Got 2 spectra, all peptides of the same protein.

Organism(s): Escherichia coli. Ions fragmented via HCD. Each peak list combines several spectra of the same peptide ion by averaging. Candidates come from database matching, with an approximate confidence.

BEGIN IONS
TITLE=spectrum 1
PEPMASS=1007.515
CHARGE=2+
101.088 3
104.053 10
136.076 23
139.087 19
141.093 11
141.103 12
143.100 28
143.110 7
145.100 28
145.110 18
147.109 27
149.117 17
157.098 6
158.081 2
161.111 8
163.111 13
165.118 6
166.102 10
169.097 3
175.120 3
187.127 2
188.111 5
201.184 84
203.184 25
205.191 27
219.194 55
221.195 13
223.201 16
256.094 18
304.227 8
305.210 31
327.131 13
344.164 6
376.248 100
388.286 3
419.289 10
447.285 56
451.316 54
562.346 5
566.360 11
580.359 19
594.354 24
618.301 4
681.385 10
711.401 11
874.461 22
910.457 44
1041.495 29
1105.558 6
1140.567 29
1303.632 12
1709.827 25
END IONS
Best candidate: (+304.21)-AAFSNDMVYMEK(+304.21)
How sure: 99%
Ion assignments: immonium M 104.05 | immonium Y 136.08 | whole tag 305.21 | b1 376.25 | a2 419.29 | b2 447.29 | y1 451.32 | y2-H2O 562.35 | a3 566.36 | y2 580.36 | b3 594.35 | b4 681.39 | y3 711.40 | y4 874.46 | b6 910.46 | b7 1041.50 | b8 1140.57 | b9 1303.63

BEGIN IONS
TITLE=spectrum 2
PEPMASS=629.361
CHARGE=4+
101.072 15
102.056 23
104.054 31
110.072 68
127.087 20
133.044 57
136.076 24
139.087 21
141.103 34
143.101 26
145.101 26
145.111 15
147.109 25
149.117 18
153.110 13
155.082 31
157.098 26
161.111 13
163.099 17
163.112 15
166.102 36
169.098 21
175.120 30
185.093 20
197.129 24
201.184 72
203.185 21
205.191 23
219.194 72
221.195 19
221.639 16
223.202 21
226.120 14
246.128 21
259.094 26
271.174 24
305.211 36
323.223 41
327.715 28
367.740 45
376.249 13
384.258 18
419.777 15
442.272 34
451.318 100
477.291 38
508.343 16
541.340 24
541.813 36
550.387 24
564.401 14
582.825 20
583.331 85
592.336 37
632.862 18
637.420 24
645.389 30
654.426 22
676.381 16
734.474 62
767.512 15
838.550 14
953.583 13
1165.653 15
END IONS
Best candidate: (+304.21)-HVLLADETVC(+57.02)IGPAPSVK(+304.21)
How sure: 99%
Ion assignments: immonium E 102.06 | immonium H 110.07 | internal-GP-CO 127.09 | immonium C(cam) 133.04 | internal-PA-CO 141.10 | internal-GP 155.08 | internal-PS-CO 157.10 | internal-PA 169.10 | internal-PS 185.09 | b1^2 221.64 | internal-GPA 226.12 | b2^2 271.17 | whole tag 305.21 | b3^2 327.72 | y4^2 367.74 | b4^2 384.26 | b5^2 419.78 | b1 442.27 | y1 451.32 | b6^2 477.29 | b2 541.34 | b7^2 541.81 | y2 550.39 | b8-H2O^2 583.33 | b8^2 592.34 | b9-H2O^2 632.86 | y3 637.42 | b3 654.43 | y4 734.47 | b4 767.51 | b5 838.55 | b6 953.58 | b8-H2O 1165.65

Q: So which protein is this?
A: Biotin carboxylase (accC, P24182).

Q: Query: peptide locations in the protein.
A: HVLLADETVCIGPAPSVK (41-58), AAFSNDMVYMEK (191-202).

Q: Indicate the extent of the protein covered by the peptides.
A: covered=30; length=449 residues; coverage=7%